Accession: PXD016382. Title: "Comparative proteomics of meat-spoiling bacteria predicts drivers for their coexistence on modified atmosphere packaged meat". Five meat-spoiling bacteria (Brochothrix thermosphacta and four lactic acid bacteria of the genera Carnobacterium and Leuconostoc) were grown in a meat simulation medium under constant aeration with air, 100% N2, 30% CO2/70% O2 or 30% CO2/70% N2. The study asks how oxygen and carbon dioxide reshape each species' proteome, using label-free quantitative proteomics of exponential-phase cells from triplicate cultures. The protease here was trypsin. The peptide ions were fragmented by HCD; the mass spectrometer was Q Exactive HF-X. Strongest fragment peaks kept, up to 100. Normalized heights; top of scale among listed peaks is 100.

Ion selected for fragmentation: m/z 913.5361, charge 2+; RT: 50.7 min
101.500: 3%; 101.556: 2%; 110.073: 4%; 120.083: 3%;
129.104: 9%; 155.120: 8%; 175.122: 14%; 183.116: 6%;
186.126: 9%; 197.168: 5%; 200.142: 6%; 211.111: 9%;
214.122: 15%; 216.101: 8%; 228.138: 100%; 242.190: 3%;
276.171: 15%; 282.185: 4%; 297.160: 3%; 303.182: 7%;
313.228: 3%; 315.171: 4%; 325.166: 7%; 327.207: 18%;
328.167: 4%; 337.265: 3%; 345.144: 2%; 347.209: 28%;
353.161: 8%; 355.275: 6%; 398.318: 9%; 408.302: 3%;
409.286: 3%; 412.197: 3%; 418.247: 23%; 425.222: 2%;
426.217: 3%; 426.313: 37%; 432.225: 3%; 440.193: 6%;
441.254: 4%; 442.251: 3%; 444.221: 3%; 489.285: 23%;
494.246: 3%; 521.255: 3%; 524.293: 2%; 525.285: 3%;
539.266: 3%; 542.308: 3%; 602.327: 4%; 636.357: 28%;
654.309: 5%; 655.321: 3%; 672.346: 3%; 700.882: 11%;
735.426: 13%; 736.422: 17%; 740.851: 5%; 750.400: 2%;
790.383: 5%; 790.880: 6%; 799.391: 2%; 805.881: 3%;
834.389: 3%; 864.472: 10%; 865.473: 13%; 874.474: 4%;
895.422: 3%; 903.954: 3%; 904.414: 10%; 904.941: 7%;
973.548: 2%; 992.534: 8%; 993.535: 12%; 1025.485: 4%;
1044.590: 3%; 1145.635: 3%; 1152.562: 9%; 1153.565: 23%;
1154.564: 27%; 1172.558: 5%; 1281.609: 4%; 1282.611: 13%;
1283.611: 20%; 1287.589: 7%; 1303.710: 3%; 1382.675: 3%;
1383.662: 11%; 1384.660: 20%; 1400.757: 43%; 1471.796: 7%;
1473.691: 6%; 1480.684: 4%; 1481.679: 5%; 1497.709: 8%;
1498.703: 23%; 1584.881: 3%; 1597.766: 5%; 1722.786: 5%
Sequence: KLLAPGTTAVTELVEQR (near certain)
Modified residues: none | Elemental formula: C80H140N22O26 | Precursor mass error: +14.6 ppm | Share of listed intensity explained: 18% | Bonds covered: 11 of 16 | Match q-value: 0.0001 | Species: Brochothrix thermosphacta | Observed mass: 1825.058 Da
Peak assignments: 175.122 [y1] | 242.190 [b2] | 303.182 [y2] | 337.265 [b3-18] | 355.275 [b3] | 398.318 [a4] | 408.302 [b4-18] | 409.286 [b4-17] | 426.313 [b4] | 432.225 [y3] | 700.882 [y13^2] | 874.474 [y7] | 973.548 [y8] | 1044.590 [y9] | 1145.635 [y10] | 1303.710 [y12] | 1400.757 [y13] | 1471.796 [y14] | 1584.881 [y15]
Likely co-fragmented peptide: INVNTEC[Carbamidomethyl]QEVFAAATR (2+, m/z 911.95): 228.138 [b2] | 276.171 [y2] | 327.207 [b3] | 347.209 [y3] | 418.247 [y4] | 441.254 [b4] | 489.285 [y5] | 636.357 [y6] | 735.426 [y7] | 864.472 [y8] | 992.534 [y9] | 1152.562 [y10] | 1281.609 [y11]